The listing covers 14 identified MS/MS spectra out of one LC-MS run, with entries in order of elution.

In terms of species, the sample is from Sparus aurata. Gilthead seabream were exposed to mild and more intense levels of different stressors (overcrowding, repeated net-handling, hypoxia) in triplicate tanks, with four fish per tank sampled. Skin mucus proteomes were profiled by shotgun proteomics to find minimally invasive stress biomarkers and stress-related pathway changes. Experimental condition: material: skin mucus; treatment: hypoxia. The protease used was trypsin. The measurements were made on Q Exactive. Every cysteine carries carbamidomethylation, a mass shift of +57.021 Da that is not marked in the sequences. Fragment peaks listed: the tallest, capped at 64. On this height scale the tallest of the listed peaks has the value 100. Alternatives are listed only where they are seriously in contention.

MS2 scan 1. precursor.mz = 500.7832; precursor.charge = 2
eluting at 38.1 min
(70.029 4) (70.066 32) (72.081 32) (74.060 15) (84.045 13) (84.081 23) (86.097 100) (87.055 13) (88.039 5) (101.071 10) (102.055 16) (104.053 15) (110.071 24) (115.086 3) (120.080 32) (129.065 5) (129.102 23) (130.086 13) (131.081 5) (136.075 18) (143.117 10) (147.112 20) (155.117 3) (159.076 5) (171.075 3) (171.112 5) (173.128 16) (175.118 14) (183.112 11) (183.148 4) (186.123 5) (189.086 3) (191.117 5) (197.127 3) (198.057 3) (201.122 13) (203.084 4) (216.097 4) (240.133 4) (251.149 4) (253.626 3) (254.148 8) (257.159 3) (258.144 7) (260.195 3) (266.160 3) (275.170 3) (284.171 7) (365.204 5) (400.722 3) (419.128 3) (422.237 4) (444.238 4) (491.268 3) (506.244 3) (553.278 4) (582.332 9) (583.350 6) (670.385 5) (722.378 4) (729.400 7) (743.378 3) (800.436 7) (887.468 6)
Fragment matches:
- 147.11: y_1 +K
- 284.17: y_2 +H
- 582.33: y_5 +GQL
- 729.40: y_6 +F
- 365.20: y_6 2+
- 800.44: y_7 +A
- 400.72: y_7 2+
- 887.47: y_8 +S
- 444.24: y_8 2+
- 201.12: b_2 +LS
- 129.10: y_1-H2O
- 130.09: y_1-NH3
- 266.16: y_2-H2O
- 183.11: b_2-H2O
- 254.15: b_3-H2O
- 173.13: a_2
- 131.08: internal-SA-CO
- 159.08: internal-SA
- 251.15: internal-LH
- 84.05: immonium Q-NH3
- 84.08: immonium K-NH3
- 86.10: immonium L/I
- 101.07: immonium Q
- 110.07: immonium H
- 120.08: immonium F
Best match: LSAFGQLHK
Confidence: 99%
Chemical formula: C46H73N13O12
Calculated monoisotopic mass: 999.5502 Da
Matched intensity: 57%
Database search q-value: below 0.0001
Species: Sparus aurata

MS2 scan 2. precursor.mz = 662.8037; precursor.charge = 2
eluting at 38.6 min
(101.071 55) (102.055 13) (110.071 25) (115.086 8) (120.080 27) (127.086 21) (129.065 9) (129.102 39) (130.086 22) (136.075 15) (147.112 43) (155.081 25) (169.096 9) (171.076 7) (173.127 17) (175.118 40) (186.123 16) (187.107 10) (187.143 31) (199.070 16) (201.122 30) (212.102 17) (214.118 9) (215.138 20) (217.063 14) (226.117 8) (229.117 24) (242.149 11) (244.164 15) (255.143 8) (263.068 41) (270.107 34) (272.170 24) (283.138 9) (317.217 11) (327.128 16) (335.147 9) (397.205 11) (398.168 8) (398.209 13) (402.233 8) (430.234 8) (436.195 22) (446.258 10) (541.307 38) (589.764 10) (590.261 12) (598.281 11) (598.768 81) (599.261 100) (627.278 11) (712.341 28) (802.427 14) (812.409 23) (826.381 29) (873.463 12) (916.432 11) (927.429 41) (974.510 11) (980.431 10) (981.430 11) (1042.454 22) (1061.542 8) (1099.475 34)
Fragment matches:
- 175.12: y_1 +R
- 335.15: y_2 +C
- 436.20: y_3 +T
- 599.26: y_4 +Y
- 712.34: y_5 +I
- 826.38: y_6 +N
- 927.43: y_7 +T
- 1042.45: y_8 +D
- 1099.48: y_9 +G
- 598.77: y_10 2+ +P
- 627.28: y_11 2+ +G
- 129.07: b_2 +AG
- 226.12: b_3 +P
- 283.14: b_4 +G
- 398.17: b_5 +D
- 589.76: y_10-H2O 2+
- 101.07: a_2
- 255.14: a_4
- 127.09: internal-GP-CO
- 155.08: internal-GP
- 212.10: internal-GPG
- 270.11: internal-PGD
- 327.13: internal-GPGD
- 598.28: internal-PGDTNI
- 136.08: immonium Y
- 590.26: y_10-H2O 2+ 13C
Best match: AGPGDTNIYTCR
Confidence: 99%
Chemical formula: C54H85N17O20S
Calculated monoisotopic mass: 1323.5877 Da
Matched intensity: 50%
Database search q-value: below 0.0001
Species: Sparus aurata

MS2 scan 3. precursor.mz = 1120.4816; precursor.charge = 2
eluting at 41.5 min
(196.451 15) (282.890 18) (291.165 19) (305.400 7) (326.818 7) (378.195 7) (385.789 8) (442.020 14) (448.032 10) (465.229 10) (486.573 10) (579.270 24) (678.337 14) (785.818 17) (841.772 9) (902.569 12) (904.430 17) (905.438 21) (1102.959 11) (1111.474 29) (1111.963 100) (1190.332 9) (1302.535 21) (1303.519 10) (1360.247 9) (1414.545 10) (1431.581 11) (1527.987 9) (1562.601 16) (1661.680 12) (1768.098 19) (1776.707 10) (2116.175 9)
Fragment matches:
- 291.17: y_3 +SGK
- 378.20: y_4 +S
- 465.23: y_5 +S
- 579.27: y_6 +N
- 678.34: y_7 +V
- 1302.54: b_11
- 1431.58: b_12 +E
- 1562.60: b_13 +M
- 1661.68: b_14 +V
- 1414.55: b_12-NH3
- 1111.47: p-H2O 2+
- 1111.96: p-NH3 2+
Best match: QAQQERDEMADEMVNSSSGK
Confidence: 90%
Chemical formula: C86H142N28O38S2
Calculated monoisotopic mass: 2238.9481 Da
Matched intensity: 52%
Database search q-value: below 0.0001
Species: Sparus aurata

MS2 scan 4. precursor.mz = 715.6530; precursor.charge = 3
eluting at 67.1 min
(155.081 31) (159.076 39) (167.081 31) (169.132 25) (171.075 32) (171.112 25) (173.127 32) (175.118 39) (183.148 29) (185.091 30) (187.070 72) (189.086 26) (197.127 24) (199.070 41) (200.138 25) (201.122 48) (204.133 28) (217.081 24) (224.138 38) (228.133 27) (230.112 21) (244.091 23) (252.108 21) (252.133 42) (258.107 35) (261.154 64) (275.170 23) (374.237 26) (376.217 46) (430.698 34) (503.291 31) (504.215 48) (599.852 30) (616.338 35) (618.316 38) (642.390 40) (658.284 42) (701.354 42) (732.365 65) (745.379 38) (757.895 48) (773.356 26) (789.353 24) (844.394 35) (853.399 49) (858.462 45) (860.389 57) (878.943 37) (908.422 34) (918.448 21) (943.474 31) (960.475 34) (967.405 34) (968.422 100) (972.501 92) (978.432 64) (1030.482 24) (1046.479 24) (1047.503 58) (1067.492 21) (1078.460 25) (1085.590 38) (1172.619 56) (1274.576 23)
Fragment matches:
- 204.13: y_2 +GK
- 275.17: y_3 +A
- 376.22: y_4 +T
- 853.40: y_9
- 968.42: y_10 +D
- 1067.49: y_11 +V
- 789.35: b_7
- 860.39: b_8 +A
- 430.70: b_8 2+
- 504.22: b_9 2+ +M[Oxidation]
- 1078.46: b_10 +A
- 197.13: b_2-CH4SO
Best match: IM[Oxidation]RGEADAM[Oxidation]AVDGGEAYTAGK
Confidence: 90%
Chemical formula: C87H141N25O34S2
Calculated monoisotopic mass: 2143.9514 Da
Matched intensity: 20%
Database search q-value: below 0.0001

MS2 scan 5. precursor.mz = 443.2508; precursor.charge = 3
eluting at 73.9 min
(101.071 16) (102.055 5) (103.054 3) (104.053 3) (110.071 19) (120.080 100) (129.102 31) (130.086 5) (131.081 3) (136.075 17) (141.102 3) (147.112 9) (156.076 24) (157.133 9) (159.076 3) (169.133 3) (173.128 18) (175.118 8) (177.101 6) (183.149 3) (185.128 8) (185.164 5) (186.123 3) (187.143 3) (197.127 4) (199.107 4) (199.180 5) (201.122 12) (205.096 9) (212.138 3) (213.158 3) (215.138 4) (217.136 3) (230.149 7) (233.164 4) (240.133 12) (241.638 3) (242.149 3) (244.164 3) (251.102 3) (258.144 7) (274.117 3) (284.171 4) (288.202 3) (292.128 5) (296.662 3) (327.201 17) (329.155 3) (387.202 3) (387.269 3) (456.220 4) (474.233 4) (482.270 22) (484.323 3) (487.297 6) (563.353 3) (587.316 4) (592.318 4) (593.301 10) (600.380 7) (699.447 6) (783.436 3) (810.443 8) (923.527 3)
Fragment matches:
- 156.08: y_1 +H
- 284.17: y_2 +K
- 482.27: y_4 +PT
- 241.64: y_4 2+
- 810.44: y_7 +SIQ
- 923.53: y_8 +L
- 205.10: b_2 +FG
- 292.13: b_3 +S
- 592.32: y_5-H2O
- 593.30: y_5-NH3
- 296.66: y_5-H2O 2+
- 274.12: b_3-H2O
- 387.20: b_4-H2O
- 587.32: b_6-H2O
- 177.10: a_2
- 173.13: internal-SL-CO
- 199.11: internal-PT
- 201.12: internal-SL
- 212.14: internal-TK-H2O
- 230.15: internal-TK
- 240.13: internal-GSL-H2O
- 242.15: internal-IQ
- 258.14: internal-GSL
- 327.20: internal-PTK
- 101.07: immonium Q
- 110.07: immonium H
- 120.08: immonium F
Best match: FGSLLSIQPTKH
Confidence: 99%
Chemical formula: C61H98N16O17
Calculated monoisotopic mass: 1326.7296 Da
Matched intensity: 63%
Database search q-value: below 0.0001
Species: Sparus aurata

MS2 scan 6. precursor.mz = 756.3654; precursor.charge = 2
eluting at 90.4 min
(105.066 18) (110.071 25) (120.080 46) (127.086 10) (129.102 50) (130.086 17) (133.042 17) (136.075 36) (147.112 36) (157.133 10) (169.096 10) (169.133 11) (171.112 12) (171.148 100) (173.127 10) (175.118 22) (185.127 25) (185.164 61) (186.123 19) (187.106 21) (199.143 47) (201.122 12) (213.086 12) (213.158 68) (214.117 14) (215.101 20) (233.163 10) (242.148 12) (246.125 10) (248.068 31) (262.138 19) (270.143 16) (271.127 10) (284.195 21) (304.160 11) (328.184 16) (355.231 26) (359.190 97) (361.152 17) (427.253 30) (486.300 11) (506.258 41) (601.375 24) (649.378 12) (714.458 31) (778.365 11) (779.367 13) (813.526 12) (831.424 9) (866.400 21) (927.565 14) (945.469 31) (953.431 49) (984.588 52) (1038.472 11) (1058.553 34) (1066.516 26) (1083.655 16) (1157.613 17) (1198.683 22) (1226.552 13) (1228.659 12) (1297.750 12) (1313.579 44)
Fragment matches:
- 147.11: y_1 +K
- 262.14: y_2 +D
- 359.19: y_3 +P
- 506.26: y_4 +F
- 779.37: y_6 +CI
- 866.40: y_7 +S
- 953.43: y_8 +S
- 1066.52: y_9 +L
- 1226.55: y_10 +C
- 1313.58: y_11 +S
- 199.14: b_2 +VV
- 129.10: y_1-H2O
- 130.09: y_1-NH3
- 171.15: a_2
- 361.15: internal-SCL
- 120.08: immonium F
- 133.04: immonium C(cam)
Best match: VVSCLSSCIFPDK
Confidence: 99%
Chemical formula: C65H106N16O21S2
Calculated monoisotopic mass: 1510.7160 Da
Matched intensity: 41%
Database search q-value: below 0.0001
Species: Sparus aurata

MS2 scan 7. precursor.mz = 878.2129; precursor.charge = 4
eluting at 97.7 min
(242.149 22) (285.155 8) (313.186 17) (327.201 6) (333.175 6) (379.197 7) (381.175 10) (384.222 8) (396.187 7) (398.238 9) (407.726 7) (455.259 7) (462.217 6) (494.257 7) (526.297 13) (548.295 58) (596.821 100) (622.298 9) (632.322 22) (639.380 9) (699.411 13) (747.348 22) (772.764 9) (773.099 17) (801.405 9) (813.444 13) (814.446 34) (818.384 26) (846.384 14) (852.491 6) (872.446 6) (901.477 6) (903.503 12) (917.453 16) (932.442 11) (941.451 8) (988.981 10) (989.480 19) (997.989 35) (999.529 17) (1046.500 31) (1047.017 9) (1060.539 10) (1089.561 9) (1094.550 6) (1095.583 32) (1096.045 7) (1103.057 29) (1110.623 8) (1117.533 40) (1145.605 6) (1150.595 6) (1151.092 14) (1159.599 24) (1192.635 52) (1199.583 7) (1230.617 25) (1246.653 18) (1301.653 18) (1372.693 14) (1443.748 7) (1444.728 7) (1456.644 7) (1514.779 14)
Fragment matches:
- 379.20: y_3 +TMK
- 814.45: y_8
- 407.73: y_8 2+
- 901.48: y_9 +S
- 1095.58: y_11 +PP
- 548.30: y_11 2+
- 1192.64: y_12 +P
- 596.82: y_12 2+
- 846.38: b_9
- 1199.58: b_12 +PQK
- 941.45: b_18 2+
- 997.99: b_19 2+ +L
- 1103.06: b_21 2+ +PI
- 1159.60: b_22 2+ +I
- 932.44: b_18-H2O 2+
- 988.98: b_19-H2O 2+
- 989.48: b_19-NH3 2+
- 1094.55: b_21-NH3 2+
- 1150.60: b_22-H2O 2+
- 1151.09: b_22-NH3 2+
- 818.38: a_9
- 455.26: internal-TPQK
Best match: GPNQGPHGTPQKPQQNQSLPIIPPPSPGPALTMK
Confidence: 90%
Chemical formula: C155H249N45O46S
Calculated monoisotopic mass: 3508.8249 Da
Matched intensity: 49%
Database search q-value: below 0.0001
Species: Sparus aurata

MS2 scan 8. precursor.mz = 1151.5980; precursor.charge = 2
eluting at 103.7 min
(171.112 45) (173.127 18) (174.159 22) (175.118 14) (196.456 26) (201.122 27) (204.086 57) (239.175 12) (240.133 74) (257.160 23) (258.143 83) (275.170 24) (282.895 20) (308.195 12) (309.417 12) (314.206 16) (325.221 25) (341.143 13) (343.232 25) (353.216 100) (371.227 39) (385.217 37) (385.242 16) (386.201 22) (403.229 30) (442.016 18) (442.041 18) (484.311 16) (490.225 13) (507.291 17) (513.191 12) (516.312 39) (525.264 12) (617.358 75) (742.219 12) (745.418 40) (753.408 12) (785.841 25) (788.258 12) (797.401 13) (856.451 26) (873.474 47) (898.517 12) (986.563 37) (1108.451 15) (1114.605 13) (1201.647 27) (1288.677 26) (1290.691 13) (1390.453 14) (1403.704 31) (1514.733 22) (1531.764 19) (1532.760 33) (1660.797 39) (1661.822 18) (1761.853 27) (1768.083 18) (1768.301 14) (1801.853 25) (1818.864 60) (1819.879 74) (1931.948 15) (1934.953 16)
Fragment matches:
- 275.17: y_2 +QK
- 403.23: y_3 +Q
- 516.31: y_4 +L
- 617.36: y_5 +T
- 745.42: y_6 +Q
- 873.47: y_7 +Q
- 986.56: y_8 +L
- 1114.61: y_9 +Q
- 1201.65: y_10 +S
- 1288.68: y_11 +S
- 1403.70: y_12 +D
- 1531.76: y_13 +Q
- 1660.80: y_14 +E
- 1761.85: y_15 +T
- 1818.86: y_16 +G
- 1931.95: y_17 +L
- 171.11: b_2 +AV
- 258.14: b_3 +S
- 371.23: b_4 +L
- 484.31: b_5 +L
- 257.16: y_2-H2O
- 385.22: y_3-H2O
- 386.20: y_3-NH3
- 856.45: y_7-NH3
- 1514.73: y_13-NH3
- 1801.85: y_16-NH3
- 240.13: b_3-H2O
- 353.22: b_4-H2O
- 753.41: b_8-H2O
- 343.23: a_4
- 173.13: internal-SL-CO
- 201.12: internal-SL
- 314.21: internal-SLL
- 385.24: internal-LLGT
- 1532.76: y_13 13C
- 1819.88: y_16 13C
Best match: AVSLLGTEQDSSQLQQTLQQK
Confidence: 99%
Chemical formula: C96H164N28O37
Calculated monoisotopic mass: 2301.1812 Da
Matched intensity: 73%
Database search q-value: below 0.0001
Species: Sparus aurata

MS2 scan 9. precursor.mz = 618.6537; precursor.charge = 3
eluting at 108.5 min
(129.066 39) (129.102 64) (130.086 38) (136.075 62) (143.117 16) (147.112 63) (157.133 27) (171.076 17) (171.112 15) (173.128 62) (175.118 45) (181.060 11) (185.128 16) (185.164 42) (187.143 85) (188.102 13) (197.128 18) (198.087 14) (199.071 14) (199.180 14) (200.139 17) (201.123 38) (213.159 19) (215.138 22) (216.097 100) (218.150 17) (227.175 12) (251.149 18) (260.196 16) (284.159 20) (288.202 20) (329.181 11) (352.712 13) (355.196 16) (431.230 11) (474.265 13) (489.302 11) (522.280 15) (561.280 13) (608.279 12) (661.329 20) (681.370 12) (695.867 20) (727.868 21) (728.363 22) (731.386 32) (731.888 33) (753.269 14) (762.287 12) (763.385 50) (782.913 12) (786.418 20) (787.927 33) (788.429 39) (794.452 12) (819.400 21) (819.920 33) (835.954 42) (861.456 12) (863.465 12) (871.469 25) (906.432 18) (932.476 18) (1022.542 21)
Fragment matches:
- 147.11: y_1 +K
- 260.20: y_2 +I
- 489.30: y_4 +TQ
- 727.87: y_11 2+
- 763.39: y_12 2+ +A
- 819.92: y_13 2+ +L
- 216.10: b_2 +TN
- 329.18: b_3 +L
- 129.10: y_1-H2O
- 130.09: y_1-NH3
- 695.87: y_11-CH4SO 2+
- 731.39: y_12-CH4SO 2+
- 787.93: y_13-CH4SO 2+
- 198.09: b_2-H2O
- 199.07: b_2-NH3
- 188.10: a_2
- 136.08: immonium Y
- 731.89: y_12-CH4SO 2+ 13C
- 788.43: y_13-CH4SO 2+ 13C
Best match: TNLAQRIEEM[Oxidation]YTQIK
Confidence: 90%
Chemical formula: C79H132N22O27S
Calculated monoisotopic mass: 1852.9353 Da
Matched intensity: 41%
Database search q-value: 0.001

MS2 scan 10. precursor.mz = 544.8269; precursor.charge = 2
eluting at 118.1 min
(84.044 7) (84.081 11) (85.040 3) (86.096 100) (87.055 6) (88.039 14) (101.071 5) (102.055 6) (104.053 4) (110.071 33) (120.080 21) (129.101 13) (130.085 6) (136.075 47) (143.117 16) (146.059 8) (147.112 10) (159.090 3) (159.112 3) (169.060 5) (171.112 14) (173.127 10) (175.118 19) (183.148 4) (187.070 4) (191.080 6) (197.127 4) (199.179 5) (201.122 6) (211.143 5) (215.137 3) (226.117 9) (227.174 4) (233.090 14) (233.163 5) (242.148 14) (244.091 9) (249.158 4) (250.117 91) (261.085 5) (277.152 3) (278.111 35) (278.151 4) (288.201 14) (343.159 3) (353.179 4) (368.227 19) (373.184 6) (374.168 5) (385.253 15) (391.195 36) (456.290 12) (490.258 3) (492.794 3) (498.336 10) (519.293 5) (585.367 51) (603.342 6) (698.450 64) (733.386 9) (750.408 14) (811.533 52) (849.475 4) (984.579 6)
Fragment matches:
- 175.12: y_1 +R
- 288.20: y_2 +L
- 385.25: y_3 +P
- 498.34: y_4 +L
- 585.37: y_5 +S
- 698.45: y_6 +L
- 811.53: y_7 +L
- 278.11: b_2 +NY
- 391.20: b_3 +L
- 368.23: y_3-NH3
- 261.09: b_2-NH3
- 373.18: b_3-H2O
- 374.17: b_3-NH3
- 87.06: a_1
- 250.12: a_2
- 173.13: internal-LS-CO
- 183.15: internal-LP-CO
- 199.18: internal-LL-CO
- 201.12: internal-LS
- 211.14: internal-LP
- 227.17: internal-LL
- 249.16: internal-YL-CO
- 277.15: internal-YL
- 86.10: immonium L/I
- 136.08: immonium Y
Best match: NYLLSLPLR
Confidence: 99%
Chemical formula: C51H85N13O13
Calculated monoisotopic mass: 1087.6390 Da
Matched intensity: 66%
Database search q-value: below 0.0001
Species: Sparus aurata

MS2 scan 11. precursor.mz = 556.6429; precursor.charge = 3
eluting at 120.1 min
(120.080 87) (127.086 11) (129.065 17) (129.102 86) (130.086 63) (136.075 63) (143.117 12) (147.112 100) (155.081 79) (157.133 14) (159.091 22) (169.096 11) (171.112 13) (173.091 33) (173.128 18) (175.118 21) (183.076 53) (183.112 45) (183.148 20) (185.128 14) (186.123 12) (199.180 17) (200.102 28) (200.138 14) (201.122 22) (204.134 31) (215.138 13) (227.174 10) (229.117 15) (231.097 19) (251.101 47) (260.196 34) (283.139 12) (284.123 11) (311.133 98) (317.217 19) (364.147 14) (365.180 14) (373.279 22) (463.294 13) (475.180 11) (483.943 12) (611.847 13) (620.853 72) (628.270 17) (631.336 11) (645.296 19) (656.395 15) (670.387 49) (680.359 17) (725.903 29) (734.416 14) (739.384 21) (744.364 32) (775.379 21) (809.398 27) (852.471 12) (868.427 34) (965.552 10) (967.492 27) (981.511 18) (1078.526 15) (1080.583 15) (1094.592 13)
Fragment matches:
- 147.11: y_1 +K
- 260.20: y_2 +L
- 373.28: y_3 +I
- 656.40: y_6 +PAD
- 463.29: y_8 2+ +LR
- 620.85: y_10 2+ +EW
- 670.39: y_11 2+ +V
- 734.42: y_12 2+ +Q
- 129.10: y_1-H2O
- 130.09: y_1-NH3
- 611.85: y_10-H2O 2+
- 725.90: y_12-NH3 2+
- 183.08: b_2-H2O
- 311.13: b_3-H2O
- 173.09: a_2
- 284.12: internal-PAD
- 159.09: immonium W
Best match: EAQVEWLRPADILK
Confidence: 99%
Chemical formula: C76H122N20O22
Calculated monoisotopic mass: 1666.9043 Da
Matched intensity: 41%
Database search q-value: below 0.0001
Species: Sparus aurata

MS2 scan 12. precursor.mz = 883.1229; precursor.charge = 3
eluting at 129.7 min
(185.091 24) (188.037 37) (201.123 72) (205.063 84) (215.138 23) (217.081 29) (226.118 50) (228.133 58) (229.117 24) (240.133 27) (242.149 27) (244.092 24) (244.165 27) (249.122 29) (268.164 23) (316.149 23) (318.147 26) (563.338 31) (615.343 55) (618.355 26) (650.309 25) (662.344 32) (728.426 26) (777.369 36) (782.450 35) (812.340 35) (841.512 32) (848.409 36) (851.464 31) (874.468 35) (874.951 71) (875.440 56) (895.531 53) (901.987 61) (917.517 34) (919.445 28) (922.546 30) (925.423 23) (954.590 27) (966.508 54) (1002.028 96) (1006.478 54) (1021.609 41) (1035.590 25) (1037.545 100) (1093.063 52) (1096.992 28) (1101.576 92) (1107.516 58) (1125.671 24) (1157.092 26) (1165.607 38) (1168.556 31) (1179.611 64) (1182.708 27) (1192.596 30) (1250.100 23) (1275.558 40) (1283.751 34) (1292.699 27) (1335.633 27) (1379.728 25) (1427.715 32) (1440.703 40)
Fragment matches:
- 1125.67: y_10
- 563.34: y_10 2+
- 851.46: y_15 2+
- 901.99: y_16 2+ +T
- 966.51: y_17 2+ +E
- 1002.03: y_18 2+ +A
- 1037.55: y_19 2+ +A
- 1101.58: y_20 2+ +Q
- 1165.61: y_21 2+ +Q
- 205.06: b_2 +GM[Oxidation]
- 318.15: b_3 +L
- 1093.06: y_20-NH3 2+
- 1157.09: y_21-NH3 2+
Best match: GM[Oxidation]LQQAAETGLYQDLRPALLGTER
Confidence: 90%
Chemical formula: C113H187N33O38S
Calculated monoisotopic mass: 2646.3436 Da
Matched intensity: 28%
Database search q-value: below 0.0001
Species: Sparus aurata

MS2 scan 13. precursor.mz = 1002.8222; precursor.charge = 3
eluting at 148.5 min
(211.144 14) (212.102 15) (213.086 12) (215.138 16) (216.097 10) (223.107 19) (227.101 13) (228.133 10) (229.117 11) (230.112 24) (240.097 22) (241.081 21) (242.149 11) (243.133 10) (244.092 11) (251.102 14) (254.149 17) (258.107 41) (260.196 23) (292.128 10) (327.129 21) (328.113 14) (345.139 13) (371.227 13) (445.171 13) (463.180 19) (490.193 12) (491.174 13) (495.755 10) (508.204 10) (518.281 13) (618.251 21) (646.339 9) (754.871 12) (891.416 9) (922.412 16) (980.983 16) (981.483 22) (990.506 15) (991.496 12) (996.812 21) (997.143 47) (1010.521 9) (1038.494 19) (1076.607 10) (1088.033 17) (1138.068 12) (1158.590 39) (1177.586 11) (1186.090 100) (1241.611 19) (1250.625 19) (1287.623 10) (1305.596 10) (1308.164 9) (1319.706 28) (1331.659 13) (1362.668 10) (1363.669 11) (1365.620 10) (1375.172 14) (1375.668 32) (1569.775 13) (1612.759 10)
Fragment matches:
- 260.20: y_2 +LK
- 518.28: y_4 +EE
- 646.34: y_5 +Q
- 1569.78: y_12
- 980.98: y_15 2+ +YID
- 1038.49: y_16 2+ +D
- 1088.03: y_17 2+ +V
- 1186.09: y_19 2+ +PV
- 1331.66: y_21 2+ +YQ
- 1375.17: y_22 2+ +S
- 258.11: b_2 +QE
- 345.14: b_3 +S
- 508.20: b_4 +Y
- 371.23: y_3-H2O
- 991.50: y_8-H2O
- 1177.59: y_19-NH3 2+
- 1241.61: y_20-NH3 2+
- 240.10: b_2-H2O
- 241.08: b_2-NH3
- 327.13: b_3-H2O
- 328.11: b_3-NH3
- 490.19: b_4-H2O
- 491.17: b_4-NH3
- 618.25: b_5-H2O
- 1305.60: b_11-NH3
- 1365.62: b_22-NH3 2+
- 230.11: a_2
- 996.81: p-H2O 3+
- 997.14: p-NH3 3+
- 215.14: internal-EL-CO
- 223.11: internal-SY-CO
- 229.12: internal-ID
- 242.15: internal-LQ
- 243.13: internal-EL
- 251.10: internal-SY
- 292.13: internal-YQ
- 981.48: y_15 2+ 13C
- 1375.67: y_22 2+ 13C
Best match: QESYQPVVDYIDRQFESYLQEELK
Confidence: 90%
Chemical formula: C135H200N32O46
Calculated monoisotopic mass: 3005.4294 Da
Matched intensity: 67%
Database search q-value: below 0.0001
Species: Sparus aurata

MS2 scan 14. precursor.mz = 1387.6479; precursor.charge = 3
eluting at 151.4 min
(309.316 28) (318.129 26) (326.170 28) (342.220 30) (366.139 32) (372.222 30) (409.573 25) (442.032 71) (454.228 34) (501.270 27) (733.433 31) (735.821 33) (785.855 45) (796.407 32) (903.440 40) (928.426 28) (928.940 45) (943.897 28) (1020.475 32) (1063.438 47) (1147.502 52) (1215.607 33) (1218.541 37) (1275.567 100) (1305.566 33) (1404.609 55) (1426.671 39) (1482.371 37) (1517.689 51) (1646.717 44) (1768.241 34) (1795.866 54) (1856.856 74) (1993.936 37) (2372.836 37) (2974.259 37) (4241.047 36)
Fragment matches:
- 903.44: y_8
- 1147.50: y_10 +DE
- 1218.54: y_11 +A
- 1275.57: y_12 +G
- 1404.61: y_13 +E
- 1517.69: y_14 +L
- 1646.72: y_15 +E
- 1856.86: y_17 +PL
- 928.94: y_17 2+
- 1063.44: b_10
- 1305.57: b_12 +LE
Best match: DSASTTEELELELEALDITDEPLELEGADEAENEELAK
Confidence: 90%
Chemical formula: C174H278N40O77
Calculated monoisotopic mass: 4159.9067 Da
Matched intensity: 39%
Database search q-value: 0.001
Species: Sparus aurata